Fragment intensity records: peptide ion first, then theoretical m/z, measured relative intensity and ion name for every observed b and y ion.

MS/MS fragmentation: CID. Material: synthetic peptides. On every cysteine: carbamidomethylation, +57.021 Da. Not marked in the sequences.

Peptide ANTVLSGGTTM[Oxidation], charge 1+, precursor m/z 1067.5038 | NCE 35
368.149; 80 (y3)
386.203; 70 (b4)
425.170; 20 (y4)
482.192; 150 (y5)
499.287; 70 (b5)
569.224; 730 (y6)
586.320; 120 (b6)
643.341; 70 (b7)
682.308; 1000 (y7)
700.362; 130 (b8)
781.376; 120 (y8)
801.410; 250 (b9)
882.424; 130 (y9)
902.458; 300 (b10)
996.467; 50 (y10)

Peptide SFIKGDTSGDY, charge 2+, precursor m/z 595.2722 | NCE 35
182.081; 230 (y1)
235.108; 380 (b2)
297.108; 170 (y2)
324.671; 20 (b6 2+)
348.192; 220 (b3)
354.130; 80 (y3)
418.711; 20 (b8 2+)
441.162; 160 (y4)
476.287; 90 (b4)
478.222; 120 (y9 2+)
504.735; 480 (b10 2+)
533.308; 90 (b5)
542.209; 160 (y5)
551.756; 40 (y10 2+)
648.335; 200 (b6)
657.236; 20 (y6)
714.258; 360 (y7)
749.383; 250 (b7)
836.415; 240 (b8)
842.353; 420 (y8)
893.436; 230 (b9)
955.437; 680 (y9)
1008.463; 1000 (b10)

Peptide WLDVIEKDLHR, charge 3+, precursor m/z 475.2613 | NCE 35
156.593; 20 (y2 2+)
175.119; 30 (y1)
213.135; 172 (y3 2+)
270.648; 30 (y4 2+)
300.171; 71 (b2)
312.178; 111 (y2)
334.696; 20 (y5 2+)
399.217; 20 (y6 2+)
415.198; 20 (b3)
425.262; 61 (y3)
455.759; 81 (y7 2+)
505.293; 91 (y8 2+)
514.266; 10 (b4)
540.289; 40 (y4)
562.807; 1000 (y9 2+)
619.349; 283 (y10 2+)
625.332; 141 (b10 2+)

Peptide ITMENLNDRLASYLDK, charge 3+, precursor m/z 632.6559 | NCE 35
215.139; 100 (b2)
475.222; 20 (b4)
483.274; 20 (y8 2+)
538.287; 10 (y4)
540.788; 10 (y9 2+)
544.264; 20 (b9 2+)
589.265; 20 (b5)
597.809; 60 (y10 2+)
600.806; 30 (b10 2+)
625.319; 30 (y5)
654.351; 80 (y11 2+)
696.356; 40 (y6)
702.349; 10 (b6)
711.373; 240 (y12 2+)
775.894; 200 (y13 2+)
809.440; 20 (y7)
841.414; 1000 (y14 2+)
875.427; 20 (b15 2+)
891.938; 840 (y15 2+)

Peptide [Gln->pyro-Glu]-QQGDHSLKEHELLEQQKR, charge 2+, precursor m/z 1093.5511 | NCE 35
431.272; 10 (y3)
549.205; 60 (b5)
559.331; 80 (y4)
636.237; 60 (b6)
688.374; 70 (y5)
719.394; 10 (y11 2+)
749.321; 40 (b7)
775.936; 30 (y12 2+)
801.458; 80 (y6)
819.452; 60 (y13 2+)
877.416; 50 (b8)
887.982; 1000 (y14 2+)
914.542; 130 (y7)
974.006; 30 (y16 2+)
1006.459; 50 (b9)
1043.584; 100 (y8)
1143.518; 40 (b10)
1180.643; 250 (y9)
1272.560; 50 (b11)
1309.686; 160 (y10)
1385.644; 30 (b12)
1437.781; 110 (y11)
1498.729; 40 (b13)
1550.865; 40 (y12)
1627.771; 40 (b14)
1637.897; 40 (y13)
1755.830; 10 (b15)

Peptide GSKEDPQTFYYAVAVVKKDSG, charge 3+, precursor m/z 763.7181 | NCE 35
273.156; 20 (b3)
366.716; 20 (y7 2+)
402.198; 70 (b4)
406.193; 50 (y4)
451.769; 30 (y9 2+)
487.287; 30 (y10 2+)
517.225; 220 (b5)
534.288; 90 (y5)
568.819; 40 (y11 2+)
577.262; 30 (b10 2+)
614.278; 20 (b6)
633.357; 150 (y6)
650.351; 50 (y12 2+)
658.793; 40 (b11 2+)
694.312; 50 (b12 2+)
723.885; 10 (y13 2+)
732.425; 190 (y7)
742.337; 80 (b7)
743.846; 50 (b13 2+)
774.409; 20 (y14 2+)
779.365; 40 (b14 2+)
803.462; 180 (y8)
828.899; 20 (b15 2+)
838.438; 10 (y15 2+)
843.384; 30 (b8)
878.433; 80 (b16 2+)
886.965; 1000 (y16 2+)
902.531; 80 (y9)
944.478; 320 (y17 2+)
973.568; 60 (y10)
990.453; 30 (b9)
1006.528; 50 (b18 2+)
1008.999; 370 (y18 2+)
1064.042; 30 (b19 2+)
1136.631; 60 (y11)
1153.516; 30 (b10)
1299.694; 30 (y12)
1387.616; 30 (b12)
1486.685; 10 (b13)